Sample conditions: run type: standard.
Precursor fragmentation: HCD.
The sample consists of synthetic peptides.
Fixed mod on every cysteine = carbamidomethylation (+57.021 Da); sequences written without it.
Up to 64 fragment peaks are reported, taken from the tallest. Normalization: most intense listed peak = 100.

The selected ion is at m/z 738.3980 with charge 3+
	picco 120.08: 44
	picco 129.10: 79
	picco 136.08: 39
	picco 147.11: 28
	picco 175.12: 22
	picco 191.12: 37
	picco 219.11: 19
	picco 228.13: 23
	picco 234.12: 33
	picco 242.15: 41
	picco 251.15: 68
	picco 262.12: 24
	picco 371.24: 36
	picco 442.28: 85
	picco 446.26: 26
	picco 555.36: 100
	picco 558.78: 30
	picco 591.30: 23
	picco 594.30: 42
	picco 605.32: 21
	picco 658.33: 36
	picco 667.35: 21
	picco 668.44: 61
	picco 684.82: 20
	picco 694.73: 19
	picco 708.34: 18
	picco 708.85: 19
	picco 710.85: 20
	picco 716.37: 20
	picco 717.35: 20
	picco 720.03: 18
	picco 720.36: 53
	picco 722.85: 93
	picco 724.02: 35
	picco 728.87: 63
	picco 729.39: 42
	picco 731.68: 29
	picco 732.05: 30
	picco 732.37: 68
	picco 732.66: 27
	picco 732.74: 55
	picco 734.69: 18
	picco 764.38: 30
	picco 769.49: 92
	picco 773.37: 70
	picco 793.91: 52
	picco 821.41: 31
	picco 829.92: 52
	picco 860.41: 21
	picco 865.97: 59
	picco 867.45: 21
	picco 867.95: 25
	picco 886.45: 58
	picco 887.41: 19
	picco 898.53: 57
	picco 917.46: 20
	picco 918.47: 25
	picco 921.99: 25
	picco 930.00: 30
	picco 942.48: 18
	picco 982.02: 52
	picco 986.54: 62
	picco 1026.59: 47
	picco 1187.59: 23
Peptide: LHLHKEDGWAQETLLAPVR
Reliability: firm
Modified residues: none
Formula: C100H157N29O28
Calculated monoisotopic mass: 2212.1753 Da
Error: -1.4 ppm
Bond coverage: 10 of 18
Peak labels: y5 (555.36), b12²⁺ (722.85), y7 (769.49), y4 (442.28), b13²⁺ (773.37), b2 (251.15), y6 (668.44), b15²⁺ (886.45), y8 (898.53), y17²⁺ (982.02), b14²⁺ (829.92), y9 (1026.59), b10²⁺ (594.30), b11²⁺ (658.33), y3 (371.24), b9²⁺ (558.78), b13-H2O²⁺ (764.38), b10 (1187.59), y1 (175.12)